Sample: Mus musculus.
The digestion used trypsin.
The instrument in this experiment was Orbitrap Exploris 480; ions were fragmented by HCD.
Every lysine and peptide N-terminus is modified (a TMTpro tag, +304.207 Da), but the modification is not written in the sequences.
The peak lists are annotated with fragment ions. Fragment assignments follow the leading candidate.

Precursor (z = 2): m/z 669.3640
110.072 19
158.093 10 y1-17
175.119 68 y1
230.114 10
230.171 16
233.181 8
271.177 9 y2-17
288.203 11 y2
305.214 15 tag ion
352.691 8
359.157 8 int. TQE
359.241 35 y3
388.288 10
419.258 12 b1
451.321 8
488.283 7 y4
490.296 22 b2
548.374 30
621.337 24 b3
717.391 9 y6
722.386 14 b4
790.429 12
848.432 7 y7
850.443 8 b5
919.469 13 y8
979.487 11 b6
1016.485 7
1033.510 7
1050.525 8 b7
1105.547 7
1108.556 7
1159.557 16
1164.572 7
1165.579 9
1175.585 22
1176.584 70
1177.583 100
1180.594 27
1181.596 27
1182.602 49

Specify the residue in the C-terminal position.
Arginine, i.e. R.

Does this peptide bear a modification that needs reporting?
Modifications to report: none.

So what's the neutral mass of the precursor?
Subtract 1.00728 from the m/z and multiply the result by 2: 1336.713 Da.

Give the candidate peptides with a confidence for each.
NAMTQEAIR (0.99)

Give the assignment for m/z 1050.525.
The peak at m/z 1050.525 comes from b7, that is, the first 7 residues (NAMTQEA), charge 1+.

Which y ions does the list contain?
y1, y2, y3, y4, y6, y7 and y8.

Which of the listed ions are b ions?
b1, b2, b3, b4, b5, b6 and b7.